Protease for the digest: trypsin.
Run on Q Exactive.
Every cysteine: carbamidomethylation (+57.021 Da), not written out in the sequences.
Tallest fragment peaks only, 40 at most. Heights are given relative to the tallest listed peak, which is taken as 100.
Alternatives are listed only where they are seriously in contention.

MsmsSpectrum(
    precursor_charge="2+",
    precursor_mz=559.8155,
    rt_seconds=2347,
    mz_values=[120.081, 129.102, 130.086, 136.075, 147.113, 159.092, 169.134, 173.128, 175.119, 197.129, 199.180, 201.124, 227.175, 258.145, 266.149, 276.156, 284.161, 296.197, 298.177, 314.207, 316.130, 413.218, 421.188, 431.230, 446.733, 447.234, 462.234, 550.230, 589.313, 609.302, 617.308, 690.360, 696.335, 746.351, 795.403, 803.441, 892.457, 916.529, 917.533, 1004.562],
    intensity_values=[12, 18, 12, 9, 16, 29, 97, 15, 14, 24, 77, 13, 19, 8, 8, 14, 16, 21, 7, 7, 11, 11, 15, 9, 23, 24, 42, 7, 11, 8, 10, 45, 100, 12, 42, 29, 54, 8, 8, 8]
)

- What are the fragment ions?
  147.11 -> y1 +K; 276.16 -> y2 +E; 462.23 -> y3 +W; 609.30 -> y4 +F; 696.34 -> y5 +S; 795.40 -> y6 +V; 892.46 -> y7 +P; 446.73 -> y7++; 227.18 -> b2 +LL; 129.10 -> y1-H2O; 130.09 -> y1-NH3; 258.15 -> y2-H2O; 199.18 -> a2; 169.13 -> internal PV-CO; 197.13 -> internal PV; 266.15 -> internal PVS-H2O; 284.16 -> internal PVS; 316.13 -> internal WE; 421.19 -> internal SFW; 431.23 -> internal PVSF; 550.23 -> internal SFWE; 617.31 -> internal PVSFW; 746.35 -> internal PVSFWE; 120.08 -> imm(F); 159.09 -> imm(W); 447.23 -> y7++ M+1

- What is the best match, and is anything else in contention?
  LLPVSFWEK (confidence 99%)

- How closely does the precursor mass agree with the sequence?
  That is an error of -0.7 ppm, since the calculated m/z is 559.8159.

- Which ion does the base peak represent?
  m/z 696.335 is y5: the last 5 residues (SFWEK), charge 1+.